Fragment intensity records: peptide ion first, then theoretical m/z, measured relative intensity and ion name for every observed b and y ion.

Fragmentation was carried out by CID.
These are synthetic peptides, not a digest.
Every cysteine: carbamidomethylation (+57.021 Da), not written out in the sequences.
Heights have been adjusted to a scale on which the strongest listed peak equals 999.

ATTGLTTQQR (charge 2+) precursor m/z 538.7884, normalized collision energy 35
173.092 30 b2
175.119 50 y1
303.178 190 y2
331.161 40 b4
373.711 20 y6++
431.236 190 y3
444.245 999 b5
452.746 799 y8++
503.270 50 y9++
532.284 280 y4
545.293 30 b6
633.331 819 y5
646.341 50 b7
746.416 130 y6
774.399 110 b8
803.437 220 y7
902.458 60 b9
904.485 100 y8

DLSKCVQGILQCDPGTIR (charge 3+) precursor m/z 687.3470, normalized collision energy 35
229.118 30 b2
272.166 70 y5++
288.203 90 y2
316.150 30 b3
329.680 10 y6++
389.251 70 y3
409.695 110 y7++
416.205 30 b7++
444.245 150 b4
446.272 50 y4
473.724 270 y8++
501.258 390 b9++
530.266 450 y9++
543.325 889 y5
557.800 400 b10++
586.808 70 y10++
604.276 70 b5
615.319 450 y11++
621.829 519 b11++
658.352 549 y6
679.348 110 y12++
701.844 270 b12++
703.344 200 b6
728.882 20 y13++
759.358 500 b13++
807.884 20 b14++
808.898 50 y14++
818.383 999 y7
831.403 380 b7
836.395 70 b15++
872.945 30 y15++
886.919 110 b16++
888.424 270 b8
916.461 200 y16++
943.461 220 b17++
946.441 799 y8
1001.508 709 b9
1059.525 420 y9
1114.593 250 b10
1229.631 20 y11
1242.651 60 b11
1517.709 20 b13

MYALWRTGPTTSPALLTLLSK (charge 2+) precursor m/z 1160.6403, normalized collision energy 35
347.229 60 y3
366.148 100 b3
460.313 180 y4
479.232 80 b4
521.829 20 y10++
561.361 320 y5
572.353 40 y11++
589.295 20 b10++
622.877 30 y12++
665.312 130 b5
671.403 40 y13++
674.445 290 y6
683.335 60 b12++
699.914 40 y14++
731.861 40 b13++
750.438 60 y15++
767.380 220 b14++
787.529 150 y7
821.413 549 b6
823.922 300 b15++
828.488 160 y16++
858.566 70 y8
880.464 120 b16++
921.528 490 y17++
922.460 569 b7
930.987 330 b17++
955.619 509 y9
978.070 160 y18++
979.482 519 b8
987.529 190 b18++
1013.588 150 y19++
1042.651 330 y10
1044.072 210 b19++
1076.535 70 b9
1087.588 160 b20++
1095.120 180 y20++
1143.698 250 y11
1177.582 230 b10
1244.746 40 y12
1278.630 519 b11
1341.799 220 y13
1365.662 999 b12
1398.820 270 y14
1462.715 20 b13
1499.868 350 y15
1533.752 380 b14
1646.836 569 b15
1655.969 150 y16
1759.920 769 b16
1842.048 120 y17
1860.968 300 b17
1974.052 410 b18

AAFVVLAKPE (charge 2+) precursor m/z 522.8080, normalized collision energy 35
245.113 809 y2
290.150 40 b3
373.208 549 y3
389.218 140 b4
444.245 320 y4
449.281 60 b9++
451.771 100 y8++
487.289 30 y9++
488.287 240 b5
557.329 250 y5
601.371 330 b6
656.398 250 y6
672.408 869 b7
755.466 60 y7
800.503 999 b8
902.535 10 y8

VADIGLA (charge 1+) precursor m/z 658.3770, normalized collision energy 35
260.160 10 y3
286.140 60 b3
373.245 30 y4
399.224 120 b4
456.245 150 b5
488.271 50 y5
559.309 10 y6
569.329 999 b6

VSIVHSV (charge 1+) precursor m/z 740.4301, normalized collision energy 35
300.192 30 b3
342.177 569 y3
399.260 40 b4
441.246 130 y4
536.319 999 b5
554.330 100 y5
623.351 839 b6
641.362 180 y6

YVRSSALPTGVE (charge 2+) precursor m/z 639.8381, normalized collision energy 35
247.129 20 y2
304.150 10 y3
405.198 20 y4
419.240 40 b3
437.743 10 b8++
488.267 20 b9++
502.251 829 y5
506.272 20 b4
508.772 50 y10++
516.777 110 b10++
558.306 90 y11++
566.311 999 b11++
593.304 20 b5
615.335 80 y6
664.341 80 b6
686.372 10 y7
773.404 40 y8
777.425 979 b7
860.436 50 y9
874.478 20 b8
975.526 60 b9
1016.537 30 y10
1032.547 90 b10
1131.616 60 b11